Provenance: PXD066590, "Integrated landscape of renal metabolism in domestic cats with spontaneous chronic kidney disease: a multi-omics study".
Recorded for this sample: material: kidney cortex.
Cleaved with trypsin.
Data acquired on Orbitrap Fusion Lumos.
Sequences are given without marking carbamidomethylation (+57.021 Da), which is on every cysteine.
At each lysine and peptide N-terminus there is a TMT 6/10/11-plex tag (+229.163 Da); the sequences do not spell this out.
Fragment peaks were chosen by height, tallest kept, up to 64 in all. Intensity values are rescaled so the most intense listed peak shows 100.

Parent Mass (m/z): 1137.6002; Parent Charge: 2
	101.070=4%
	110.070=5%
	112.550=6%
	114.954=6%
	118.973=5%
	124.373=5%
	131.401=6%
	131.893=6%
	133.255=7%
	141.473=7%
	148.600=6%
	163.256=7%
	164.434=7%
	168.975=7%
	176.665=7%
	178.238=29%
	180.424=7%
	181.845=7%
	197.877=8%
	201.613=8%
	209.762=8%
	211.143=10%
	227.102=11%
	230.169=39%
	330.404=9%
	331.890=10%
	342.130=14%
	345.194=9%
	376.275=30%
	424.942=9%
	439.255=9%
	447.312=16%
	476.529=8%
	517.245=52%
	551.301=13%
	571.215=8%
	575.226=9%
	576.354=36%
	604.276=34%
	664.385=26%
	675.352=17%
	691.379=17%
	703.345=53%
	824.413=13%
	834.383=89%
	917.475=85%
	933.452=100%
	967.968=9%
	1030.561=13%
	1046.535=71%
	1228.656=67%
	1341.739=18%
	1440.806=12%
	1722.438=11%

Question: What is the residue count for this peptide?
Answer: 17 residues long.

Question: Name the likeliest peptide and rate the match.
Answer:
1. DGDSVMVLPTIPEDEAK - confident, 99%

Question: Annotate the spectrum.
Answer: b7 (933.45); b6 (834.38); y6 (917.48); b8 (1046.54); y9 (1228.66); b5 (703.35); b3 (517.25); whole tag (230.17); y3 (576.35); b4 (604.28); y1 (376.28); y10 (1341.74); a5 (675.35); y4 (691.38); y2 (447.31); internal PED (342.13); y7 (1030.56); y11 (1440.81); internal PE (227.10); internal LP (211.14); b1 (345.19)